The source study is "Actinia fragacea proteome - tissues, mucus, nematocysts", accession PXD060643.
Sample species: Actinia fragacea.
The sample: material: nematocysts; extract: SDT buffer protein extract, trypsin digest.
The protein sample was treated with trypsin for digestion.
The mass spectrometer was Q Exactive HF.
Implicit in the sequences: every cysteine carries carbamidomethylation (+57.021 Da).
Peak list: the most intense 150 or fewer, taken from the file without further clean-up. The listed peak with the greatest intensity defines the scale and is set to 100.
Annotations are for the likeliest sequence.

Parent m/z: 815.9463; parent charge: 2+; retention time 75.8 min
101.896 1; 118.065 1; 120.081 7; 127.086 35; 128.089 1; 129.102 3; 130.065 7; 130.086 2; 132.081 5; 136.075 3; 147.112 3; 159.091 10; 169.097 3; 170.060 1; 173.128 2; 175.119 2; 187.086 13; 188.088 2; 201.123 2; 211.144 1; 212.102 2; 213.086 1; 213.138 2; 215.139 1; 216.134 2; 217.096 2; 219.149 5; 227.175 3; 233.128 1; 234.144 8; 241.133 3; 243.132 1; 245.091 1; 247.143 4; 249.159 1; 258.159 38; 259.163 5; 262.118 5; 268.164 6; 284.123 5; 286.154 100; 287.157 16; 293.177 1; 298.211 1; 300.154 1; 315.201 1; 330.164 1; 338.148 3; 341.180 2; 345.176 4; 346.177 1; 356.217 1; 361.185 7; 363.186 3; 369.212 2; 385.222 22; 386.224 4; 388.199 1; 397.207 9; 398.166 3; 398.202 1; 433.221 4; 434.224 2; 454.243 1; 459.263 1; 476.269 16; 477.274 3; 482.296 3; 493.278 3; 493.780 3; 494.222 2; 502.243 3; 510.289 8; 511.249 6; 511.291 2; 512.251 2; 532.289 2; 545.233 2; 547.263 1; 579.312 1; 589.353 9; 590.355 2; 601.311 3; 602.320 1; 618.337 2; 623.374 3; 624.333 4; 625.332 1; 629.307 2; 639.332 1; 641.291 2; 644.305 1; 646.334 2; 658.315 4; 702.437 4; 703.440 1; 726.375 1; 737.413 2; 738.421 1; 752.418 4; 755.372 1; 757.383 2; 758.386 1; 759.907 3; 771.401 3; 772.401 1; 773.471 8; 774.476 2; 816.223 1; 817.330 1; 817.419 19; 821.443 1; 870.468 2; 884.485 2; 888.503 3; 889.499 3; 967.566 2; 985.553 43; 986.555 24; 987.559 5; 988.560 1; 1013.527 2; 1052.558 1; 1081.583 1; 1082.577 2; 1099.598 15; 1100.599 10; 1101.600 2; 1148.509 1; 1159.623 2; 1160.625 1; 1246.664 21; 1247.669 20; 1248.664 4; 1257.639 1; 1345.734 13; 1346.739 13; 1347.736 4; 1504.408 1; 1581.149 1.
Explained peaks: 120.081 [immonium F], 129.102 [y1-H2O], 130.086 [y1-NH3], 147.112 [y1], 159.091 [immonium W], 212.102 [internal NP], 213.086 [internal PD], 215.139 [internal LE-CO], 216.134 [y2-H2O], 219.149 [internal VF-CO], 227.175 [internal LI], 234.144 [y2], 243.132 [internal LE], 247.143 [internal VF], 258.159 [a2], 259.163 [a2 isotope], 262.118 [internal FN], 284.123 [internal PDA], 286.154 [b2], 287.157 [b2 isotope], 298.211 [internal ALI], 300.154 [internal DAL], 330.164 [internal LES], 345.176 [y3-H2O], 346.177 [y3-H2O isotope], 356.217 [internal ILE], 361.185 [internal VFN], 363.186 [y3], 385.222 [b3], 386.224 [b3 isotope], 397.207 [internal PDAL], 398.166 [internal NPDA], 433.221 [internal WVF], 434.224 [internal WVF isotope], 476.269 [y4], 477.274 [y4 isotope], 493.278 [y9 2+], 493.780 [y9 2+ isotope], 510.289 [internal PDALI], 511.291 [internal PDALI isotope], 532.289 [b4], 547.263 [internal WVFN], 589.353 [y5], 590.355 [y5 isotope], 618.337 [a5], 623.374 [internal PDALIL], 629.307 [b5-NH3], 646.334 [b5], 702.437 [y6], 703.440 [y6 isotope], 773.471 [y7], 774.476 [y7 isotope], 888.503 [y8], 985.553 [y9], 986.555 [y9 isotope], 987.559 [y9 2nd isotope], 988.560 [y9 3rd isotope], 1081.583 [y10-H2O], 1082.577 [y10-NH3], 1099.598 [y10], 1100.599 [y10 isotope], 1101.600 [y10 2nd isotope], 1246.664 [y11], 1247.669 [y11 isotope], 1248.664 [y11 2nd isotope], 1345.734 [y12], 1346.739 [y12 isotope], 1347.736 [y12 2nd isotope]
Shortlist:
#1 VWVFNPDALILESK 0.99
PTMs: none | Formula: C78H119N17O21 | Calculated mass: 1629.8766 Da | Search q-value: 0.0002 | Neutral mass: 1629.878 Da